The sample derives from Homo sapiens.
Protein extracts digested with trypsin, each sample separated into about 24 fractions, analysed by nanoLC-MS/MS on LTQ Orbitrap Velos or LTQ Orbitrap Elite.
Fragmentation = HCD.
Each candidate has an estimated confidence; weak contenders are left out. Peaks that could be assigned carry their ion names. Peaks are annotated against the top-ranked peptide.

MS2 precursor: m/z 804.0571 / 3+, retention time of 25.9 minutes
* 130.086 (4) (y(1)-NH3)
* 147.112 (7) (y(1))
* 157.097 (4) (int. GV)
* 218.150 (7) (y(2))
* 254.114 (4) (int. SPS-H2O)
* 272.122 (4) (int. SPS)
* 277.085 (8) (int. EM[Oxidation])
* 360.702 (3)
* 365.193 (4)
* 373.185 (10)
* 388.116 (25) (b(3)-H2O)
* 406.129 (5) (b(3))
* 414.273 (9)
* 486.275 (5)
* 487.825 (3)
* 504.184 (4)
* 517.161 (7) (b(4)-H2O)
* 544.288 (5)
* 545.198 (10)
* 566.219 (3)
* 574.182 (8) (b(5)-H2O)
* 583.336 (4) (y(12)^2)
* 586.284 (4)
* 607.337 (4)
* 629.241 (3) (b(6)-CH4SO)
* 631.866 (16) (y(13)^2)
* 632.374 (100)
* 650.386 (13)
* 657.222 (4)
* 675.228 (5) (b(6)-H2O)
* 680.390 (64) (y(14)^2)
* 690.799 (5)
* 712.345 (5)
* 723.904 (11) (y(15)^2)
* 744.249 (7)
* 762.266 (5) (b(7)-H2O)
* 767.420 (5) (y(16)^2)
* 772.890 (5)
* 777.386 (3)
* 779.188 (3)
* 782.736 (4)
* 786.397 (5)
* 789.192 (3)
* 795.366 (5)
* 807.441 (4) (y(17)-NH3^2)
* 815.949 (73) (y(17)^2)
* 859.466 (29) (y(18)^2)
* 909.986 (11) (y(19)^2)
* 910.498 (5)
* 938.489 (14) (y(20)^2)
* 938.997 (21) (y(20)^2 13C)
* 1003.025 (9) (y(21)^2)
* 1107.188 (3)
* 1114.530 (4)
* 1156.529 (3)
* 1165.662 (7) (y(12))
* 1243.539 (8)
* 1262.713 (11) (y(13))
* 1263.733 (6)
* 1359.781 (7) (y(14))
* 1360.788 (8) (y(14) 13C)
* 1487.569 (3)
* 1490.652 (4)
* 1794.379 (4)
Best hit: EEM[Oxidation]EGTSPSSPPPSGVRSPPGLAK
How sure: 99%
Calculated mass: 2409.1482 Da; Precursor mass error: +0.5 ppm; Matched intensity: 60%; Protein: Tensin-1 (TNS1, Q9HBL0); Position in protein: 1079-1102; Protein's organism: Homo sapiens; Order not shown by the fragments: E1-M3, P13-L22